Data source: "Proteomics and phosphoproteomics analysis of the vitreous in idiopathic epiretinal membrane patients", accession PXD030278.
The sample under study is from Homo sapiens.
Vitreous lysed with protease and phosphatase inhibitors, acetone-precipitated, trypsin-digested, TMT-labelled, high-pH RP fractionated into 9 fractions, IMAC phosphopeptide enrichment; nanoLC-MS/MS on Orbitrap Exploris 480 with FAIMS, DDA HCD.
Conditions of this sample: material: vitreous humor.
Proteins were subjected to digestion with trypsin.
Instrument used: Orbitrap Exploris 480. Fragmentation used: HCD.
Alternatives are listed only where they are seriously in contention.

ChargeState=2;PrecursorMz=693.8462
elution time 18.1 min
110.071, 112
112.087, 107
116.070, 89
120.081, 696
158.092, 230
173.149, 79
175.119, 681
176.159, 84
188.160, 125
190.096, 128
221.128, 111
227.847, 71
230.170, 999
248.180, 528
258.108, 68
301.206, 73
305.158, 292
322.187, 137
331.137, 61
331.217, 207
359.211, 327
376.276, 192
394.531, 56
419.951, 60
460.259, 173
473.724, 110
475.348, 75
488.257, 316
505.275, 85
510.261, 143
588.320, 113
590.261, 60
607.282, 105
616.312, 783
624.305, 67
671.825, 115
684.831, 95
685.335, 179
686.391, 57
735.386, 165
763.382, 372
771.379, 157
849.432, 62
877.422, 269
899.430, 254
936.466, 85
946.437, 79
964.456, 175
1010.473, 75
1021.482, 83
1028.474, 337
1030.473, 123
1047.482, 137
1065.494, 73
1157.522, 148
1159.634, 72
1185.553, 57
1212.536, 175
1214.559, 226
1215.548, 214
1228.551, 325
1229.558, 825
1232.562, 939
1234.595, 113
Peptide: [+229.1629]-EEQFNSTFR
Assignment confidence: secure, 99%
Elemental formula: C58[13C]4H92N15[15N]O20
Theoretical neutral mass: 1385.6778 Da
Precursor mass error: +0.0 ppm
Cleavages seen: 8 of 8
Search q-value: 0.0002
Source protein: Immunoglobulin heavy constant gamma 2 (IGHG2, P01859)
Precursor neutral mass: 1385.678 Da
Order not shown by the fragments: none
Labelled peaks: 175.119 y1 | 322.187 y2 | 510.261 y4 | 624.305 y5 | 771.379 y6 | 899.430 y7 | 1028.474 y8 | 359.211 b1 | 488.257 b2 | 616.312 b3 | 763.382 b4 | 877.422 b5 | 964.456 b6 | 1065.494 b7 | 158.092 y1-NH3 | 305.158 y2-NH3 | 607.282 y5-NH3 | 1010.473 y8-H2O | 946.437 b6-H2O | 1047.482 b7-H2O | 331.217 a1 | 460.259 a2 | 588.320 a3 | 735.386 a4 | 849.432 a5 | 936.466 a6 | 684.831 parent-H2O 2+ | 685.335 parent-NH3 2+ | 258.108 EQ internal | 112.087 immonium R-NH3 | 120.081 immonium F | 230.170 intact tag